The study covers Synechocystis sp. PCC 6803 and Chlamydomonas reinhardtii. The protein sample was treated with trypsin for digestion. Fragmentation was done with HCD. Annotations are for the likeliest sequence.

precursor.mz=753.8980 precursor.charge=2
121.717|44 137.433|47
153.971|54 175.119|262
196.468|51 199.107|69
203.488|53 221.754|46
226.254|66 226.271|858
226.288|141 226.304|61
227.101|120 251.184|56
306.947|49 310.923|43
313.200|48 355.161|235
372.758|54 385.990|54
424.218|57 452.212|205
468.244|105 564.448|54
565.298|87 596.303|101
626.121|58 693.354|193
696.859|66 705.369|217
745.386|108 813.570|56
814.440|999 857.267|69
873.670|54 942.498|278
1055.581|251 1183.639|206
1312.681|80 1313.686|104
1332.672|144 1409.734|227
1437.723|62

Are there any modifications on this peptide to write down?
No, none to report.

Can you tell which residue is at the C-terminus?
R = arginine.

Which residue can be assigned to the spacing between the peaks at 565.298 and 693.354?
Taking the difference yields 128.056, in agreement with glutamine (Q), residue mass 128.059.

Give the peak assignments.
y1	175.119
y7	814.440
y8	942.498
y9	1055.581
y10	1183.639
y11	1312.681
y12	1409.734
y12^2	705.369
b4	452.212
b5	565.298
b6	693.354
b12	1332.672
y12-NH3^2	696.859
a4	424.218
prec-NH3^2	745.386
int PT	199.107
int PE	227.101
int PEQ	355.161
int PEQL	468.244
int PEQLQ	596.303
y11 M+1	1313.686

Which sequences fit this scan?
PPEQLQPTNVLDR (firm)